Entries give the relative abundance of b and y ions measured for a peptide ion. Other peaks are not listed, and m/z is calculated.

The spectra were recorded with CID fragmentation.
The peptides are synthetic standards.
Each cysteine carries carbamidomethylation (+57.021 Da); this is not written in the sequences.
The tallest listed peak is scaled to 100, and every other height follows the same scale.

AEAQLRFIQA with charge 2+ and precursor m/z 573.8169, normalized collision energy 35
  201.087 | 10 "b2"
  218.114 | 12 "y2"
  272.124 | 2 "b3"
  317.687 | 1 "y5²⁺"
  331.198 | 3 "y3"
  400.183 | 2 "b4"
  408.722 | 2 "b7²⁺"
  438.259 | 1 "y7²⁺"
  465.264 | 13 "b8²⁺"
  473.777 | 10 "y8²⁺"
  478.266 | 5 "y4"
  513.267 | 5 "b5"
  529.293 | 100 "b9²⁺"
  538.298 | 1 "y9²⁺"
  634.367 | 11 "y5"
  669.368 | 11 "b6"
  747.451 | 7 "y6"
  816.436 | 8 "b7"
  875.510 | 3 "y7"
  929.520 | 46 "b8"
  946.547 | 5 "y8"
  1057.579 | 1 "b9"
  1075.589 | 1 "y9"

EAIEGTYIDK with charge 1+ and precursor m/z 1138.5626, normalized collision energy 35
  375.224 | 11 "y3"
  443.214 | 4 "b4"
  500.235 | 4 "b5"
  538.287 | 47 "y4"
  601.283 | 5 "b6"
  639.335 | 16 "y5"
  696.356 | 100 "y6"
  764.346 | 33 "b7"
  825.399 | 50 "y7"
  877.430 | 17 "b8"
  938.483 | 33 "y8"
  992.457 | 22 "b9"
  1009.520 | 26 "y9"

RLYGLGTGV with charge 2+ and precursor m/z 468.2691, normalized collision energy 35
  175.108 | 38 "y2"
  270.192 | 12 "b2"
  276.155 | 17 "y3"
  302.184 | 1 "b5²⁺"
  330.695 | 1 "b6²⁺"
  333.177 | 52 "y4"
  381.219 | 10 "b7²⁺"
  409.730 | 32 "b8²⁺"
  433.256 | 18 "b3"
  446.261 | 8 "y5"
  490.277 | 8 "b4"
  503.282 | 15 "y6"
  603.361 | 100 "b5"
  660.383 | 28 "b6"
  666.346 | 12 "y7"
  761.430 | 86 "b7"
  779.430 | 1 "y8"
  818.452 | 54 "b8"

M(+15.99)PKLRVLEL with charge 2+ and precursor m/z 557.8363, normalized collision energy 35
  245.095 | 13 "b2"
  261.145 | 4 "y2"
  315.203 | 3 "y5²⁺"
  321.691 | 3 "b5²⁺"
  371.226 | 7 "b6²⁺"
  371.745 | 3 "y6²⁺"
  373.190 | 19 "b3"
  374.229 | 6 "y3"
  427.768 | 50 "b7²⁺"
  435.792 | 97 "y7²⁺"
  473.297 | 4 "y4"
  484.319 | 18 "y8²⁺"
  486.274 | 6 "b4"
  492.289 | 100 "b8²⁺"
  629.398 | 15 "y5"
  642.376 | 5 "b5"
  741.444 | 6 "b6"
  742.482 | 48 "y6"
  854.528 | 13 "b7"
  870.577 | 39 "y7"
  967.630 | 8 "y8"
  983.571 | 6 "b8"

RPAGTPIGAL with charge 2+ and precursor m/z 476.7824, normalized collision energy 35
  132.102 | 1 "y1"
  203.139 | 3 "y2"
  242.137 | 1 "b5²⁺"
  254.161 | 1 "b2"
  260.160 | 6 "y3"
  290.664 | 1 "b6²⁺"
  325.198 | 1 "b3"
  347.206 | 1 "b7²⁺"
  373.245 | 1 "y4"
  375.716 | 12 "b8²⁺"
  382.220 | 1 "b4"
  411.235 | 100 "b9²⁺"
  470.297 | 6 "y5"
  483.267 | 7 "b5"
  571.345 | 1 "y6"
  580.320 | 1 "b6"
  628.366 | 1 "y7"
  693.404 | 23 "b7"
  699.404 | 1 "y8"
  750.426 | 11 "b8"
  796.456 | 1 "y9"
  821.463 | 17 "b9"

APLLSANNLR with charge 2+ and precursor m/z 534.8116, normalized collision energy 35
  169.097 | 5 "b2"
  175.119 | 2 "y1"
  282.181 | 18 "b3"
  288.203 | 4 "y2"
  294.167 | 1 "y5²⁺"
  394.225 | 1 "y7²⁺"
  395.265 | 26 "b4"
  402.246 | 7 "y3"
  450.767 | 5 "y8²⁺"
  482.297 | 9 "b5"
  499.293 | 42 "y9²⁺"
  516.289 | 18 "y4"
  553.334 | 3 "b6"
  587.326 | 27 "y5"
  667.377 | 3 "b7"
  674.358 | 100 "y6"
  781.420 | 2 "b8"
  787.442 | 45 "y7"
  894.504 | 2 "b9"
  900.526 | 22 "y8"
  997.579 | 1 "y9"

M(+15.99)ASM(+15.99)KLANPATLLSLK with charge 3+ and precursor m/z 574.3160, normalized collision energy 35
  174.118 | 1 "y3²⁺"
  219.080 | 6 "b2"
  260.197 | 2 "y2"
  287.202 | 1 "y5²⁺"
  291.125 | 1 "b5²⁺"
  306.112 | 1 "b3"
  347.229 | 11 "y3"
  373.245 | 3 "y7²⁺"
  383.185 | 10 "b7²⁺"
  421.771 | 100 "y8²⁺"
  440.207 | 23 "b8²⁺"
  453.147 | 3 "b4"
  460.313 | 8 "y4"
  478.792 | 17 "y9²⁺"
  488.733 | 11 "b9²⁺"
  514.311 | 2 "y10²⁺"
  524.252 | 25 "b10²⁺"
  573.397 | 1 "y5"
  581.242 | 1 "b5"
  631.318 | 1 "b12²⁺"
  634.900 | 3 "y12²⁺"
  674.445 | 46 "y6"
  687.860 | 4 "b13²⁺"
  694.326 | 5 "b6"
  708.418 | 12 "y13²⁺"
  731.376 | 3 "b14²⁺"
  745.482 | 10 "y7"
  751.934 | 43 "y14²⁺"
  765.363 | 17 "b7"
  787.453 | 12 "y15²⁺"
  787.918 | 12 "b15²⁺"
  842.535 | 66 "y8"
  879.406 | 26 "b8"
  956.578 | 10 "y9"
  976.459 | 1 "b9"
  1027.615 | 1 "y10"
  1047.496 | 1 "b10"
  1140.699 | 1 "y11"
  1148.544 | 1 "b11"

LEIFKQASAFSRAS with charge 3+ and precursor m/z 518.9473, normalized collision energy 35
  167.098 | 1 "y3²⁺"
  177.087 | 1 "y2"
  243.134 | 26 "b2"
  284.148 | 9 "y5²⁺"
  316.194 | 1 "b5²⁺"
  319.666 | 3 "y6²⁺"
  333.188 | 4 "y3"
  356.218 | 6 "b3"
  363.182 | 3 "y7²⁺"
  380.224 | 1 "b6²⁺"
  398.701 | 1 "y8²⁺"
  415.742 | 5 "b7²⁺"
  420.220 | 20 "y4"
  459.258 | 9 "b8²⁺"
  494.777 | 10 "b9²⁺"
  503.286 | 5 "b4"
  526.778 | 3 "y10²⁺"
  567.289 | 42 "y5"
  568.311 | 20 "b10²⁺"
  600.312 | 24 "y11²⁺"
  611.827 | 3 "b11²⁺"
  631.381 | 1 "b5"
  638.326 | 16 "y6"
  656.854 | 100 "y12²⁺"
  689.878 | 3 "b12²⁺"
  721.375 | 13 "y13²⁺"
  725.358 | 20 "y7"
  725.396 | 20 "b13²⁺"
  759.440 | 2 "b6"
  796.395 | 2 "y8"
  830.477 | 3 "b7"
  917.509 | 3 "b8"
  924.453 | 1 "y9"
  988.546 | 6 "b9"
  1052.548 | 1 "y10"
  1135.615 | 1 "b10"
  1199.617 | 1 "y11"